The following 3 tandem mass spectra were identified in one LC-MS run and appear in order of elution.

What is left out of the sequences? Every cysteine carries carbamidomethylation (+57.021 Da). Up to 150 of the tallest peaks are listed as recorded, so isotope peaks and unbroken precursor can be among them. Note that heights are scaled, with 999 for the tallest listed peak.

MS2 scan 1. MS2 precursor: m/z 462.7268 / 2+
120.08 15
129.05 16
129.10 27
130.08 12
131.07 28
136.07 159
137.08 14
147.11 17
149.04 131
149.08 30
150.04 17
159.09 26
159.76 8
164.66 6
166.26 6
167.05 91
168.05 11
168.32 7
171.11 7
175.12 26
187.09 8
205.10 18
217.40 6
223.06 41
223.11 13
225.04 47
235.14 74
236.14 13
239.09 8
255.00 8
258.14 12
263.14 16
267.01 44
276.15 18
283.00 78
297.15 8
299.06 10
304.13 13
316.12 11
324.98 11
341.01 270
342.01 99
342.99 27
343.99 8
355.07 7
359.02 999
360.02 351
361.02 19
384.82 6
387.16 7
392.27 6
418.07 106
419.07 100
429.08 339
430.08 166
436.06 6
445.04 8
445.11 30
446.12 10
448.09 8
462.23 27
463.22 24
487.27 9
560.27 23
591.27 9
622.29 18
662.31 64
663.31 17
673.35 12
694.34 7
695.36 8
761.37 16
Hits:
1) YVAEWEK (high)
Modifications: none; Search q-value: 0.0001
Fragment annotation:
129.10: y1-18
130.08: y1-17
136.07: Imm-Y
137.08: Imm-Y M+1
147.11: y1
159.09: Imm-W
235.14: a2
236.14: a2 M+1
258.14: y2-18
263.14: b2
276.15: y2
591.27: y4
662.31: y5
663.31: y5 M+1
761.37: y6

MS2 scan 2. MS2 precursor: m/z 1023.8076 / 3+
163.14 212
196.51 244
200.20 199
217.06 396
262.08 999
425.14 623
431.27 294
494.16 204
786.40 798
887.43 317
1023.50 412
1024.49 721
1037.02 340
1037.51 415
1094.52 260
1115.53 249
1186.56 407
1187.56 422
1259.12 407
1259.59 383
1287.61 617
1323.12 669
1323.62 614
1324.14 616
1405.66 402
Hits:
1) M[+15.9949]NYGASLEDGKSGSIGGAATANNTPEEQRK (high)
Modifications: oxidation on M1; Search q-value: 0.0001
Fragment annotation:
262.08: b2
425.14: b3
431.27: y3
786.40: y6
1094.52: y22^2
1115.53: y9
1186.56: y10
1187.56: y10 M+1
1287.61: y11
1323.12: y27^2
1323.62: y27^2 M+1

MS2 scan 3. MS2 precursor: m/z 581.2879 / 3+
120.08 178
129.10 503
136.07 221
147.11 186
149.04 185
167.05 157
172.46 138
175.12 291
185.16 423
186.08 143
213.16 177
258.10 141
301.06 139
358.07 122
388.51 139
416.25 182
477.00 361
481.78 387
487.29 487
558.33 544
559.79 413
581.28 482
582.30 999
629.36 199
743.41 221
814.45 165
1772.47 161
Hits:
1) NQQEVEEAANAAAVAAR (high)
Modifications: none; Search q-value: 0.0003
Fragment annotation:
175.12: y1
416.25: y4
487.29: y5
558.33: y6
581.28: parent^3
629.36: y7
743.41: y8
814.45: y9

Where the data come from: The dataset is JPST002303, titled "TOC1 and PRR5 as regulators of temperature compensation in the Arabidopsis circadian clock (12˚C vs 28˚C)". The sample derives from Arabidopsis thaliana. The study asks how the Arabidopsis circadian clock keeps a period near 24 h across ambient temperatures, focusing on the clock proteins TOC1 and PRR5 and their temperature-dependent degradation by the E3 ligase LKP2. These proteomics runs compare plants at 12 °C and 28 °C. Proteolysis: trypsin. Note that the data were acquired on Orbitrap Exploris 480 with HCD fragmentation.